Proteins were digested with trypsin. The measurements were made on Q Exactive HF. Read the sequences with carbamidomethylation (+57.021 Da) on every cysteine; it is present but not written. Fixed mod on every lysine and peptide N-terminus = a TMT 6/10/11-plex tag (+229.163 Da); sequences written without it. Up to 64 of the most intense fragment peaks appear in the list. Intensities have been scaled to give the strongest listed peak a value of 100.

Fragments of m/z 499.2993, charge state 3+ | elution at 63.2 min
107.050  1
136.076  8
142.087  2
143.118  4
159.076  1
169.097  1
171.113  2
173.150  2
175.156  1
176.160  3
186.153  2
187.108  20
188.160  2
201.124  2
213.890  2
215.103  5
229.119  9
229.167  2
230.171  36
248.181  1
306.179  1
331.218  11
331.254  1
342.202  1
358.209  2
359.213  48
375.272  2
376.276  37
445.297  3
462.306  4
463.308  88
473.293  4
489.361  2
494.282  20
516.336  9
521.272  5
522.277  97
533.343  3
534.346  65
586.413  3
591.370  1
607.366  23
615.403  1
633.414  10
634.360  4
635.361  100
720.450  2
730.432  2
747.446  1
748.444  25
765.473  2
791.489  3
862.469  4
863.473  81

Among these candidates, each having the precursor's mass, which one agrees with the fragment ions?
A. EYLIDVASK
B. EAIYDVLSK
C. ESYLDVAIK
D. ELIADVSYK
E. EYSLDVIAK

Option A: EYLIDVASK. The b and y ions that match come to 9 for A, 3 for B, 3 for C, 2 for D and 3 for E.

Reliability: 99%
Annotated peaks:
Imm-Y: 136.076
int(VA-CO): 143.118
int(AS): 159.076
int(VA): 171.113
int(DV-CO): 187.108
int(ID-CO): 201.124
int(DV): 215.103
int(ID): 229.119
tag ion: 230.171
a1: 331.218
int(LID): 342.202
b1: 359.213
y1: 376.276
y2-H2O: 445.297
y2: 463.308
a2: 494.282
y3-H2O: 516.336
b2: 522.277
y3: 534.346
a3: 607.366
y4-H2O: 615.403
y4: 633.414
b3: 635.361
a4: 720.450
b4-H2O: 730.432
b4: 748.444
b5: 863.473